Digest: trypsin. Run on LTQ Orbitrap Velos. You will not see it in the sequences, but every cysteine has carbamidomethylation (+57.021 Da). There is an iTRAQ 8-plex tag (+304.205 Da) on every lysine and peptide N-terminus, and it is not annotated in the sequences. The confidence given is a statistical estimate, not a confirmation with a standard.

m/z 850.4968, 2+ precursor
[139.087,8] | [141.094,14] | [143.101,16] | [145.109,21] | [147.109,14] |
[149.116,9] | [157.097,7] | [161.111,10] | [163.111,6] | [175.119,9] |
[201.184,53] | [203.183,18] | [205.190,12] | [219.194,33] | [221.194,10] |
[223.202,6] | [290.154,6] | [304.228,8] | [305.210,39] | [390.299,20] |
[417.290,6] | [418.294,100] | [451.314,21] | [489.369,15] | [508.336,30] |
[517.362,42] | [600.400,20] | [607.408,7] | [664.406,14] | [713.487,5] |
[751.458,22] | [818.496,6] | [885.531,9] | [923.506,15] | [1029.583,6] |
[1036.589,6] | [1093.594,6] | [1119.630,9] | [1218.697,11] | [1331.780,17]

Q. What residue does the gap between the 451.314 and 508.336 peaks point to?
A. The spacing of 57.022 matches glycine (G), whose residue mass is 57.021.

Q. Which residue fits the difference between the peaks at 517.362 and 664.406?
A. A residue mass of 147.035, that of methionine (M) with oxidation, matches the observed gap of 147.044.

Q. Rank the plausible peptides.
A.
- IVM[Oxidation]LGDSGVGK [0.99]

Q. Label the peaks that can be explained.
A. 157.097 (int(GV)), 305.210 (whole tag), 390.299 (a1+), 418.294 (b1+), 451.314 (y1+), 489.369 (a2+), 508.336 (y2+), 517.362 (b2+), 600.400 (b3-CH4SO+), 607.408 (y3+), 664.406 (b3+), 713.487 (b4-CH4SO+), 751.458 (y5+), 818.496 (parent-CH4SO++), 885.531 (b6-CH4SO+), 923.506 (y7+), 1029.583 (b8-CH4SO+), 1036.589 (y8+), 1093.594 (b8+), 1119.630 (y9-CH4SO+), 1218.697 (y10-CH4SO+)

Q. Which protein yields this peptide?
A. Uncharacterized protein (PTTT1_LOCUS43158, A0A8J9X5V5), residues 17 to 27.

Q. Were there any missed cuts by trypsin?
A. No missed sites.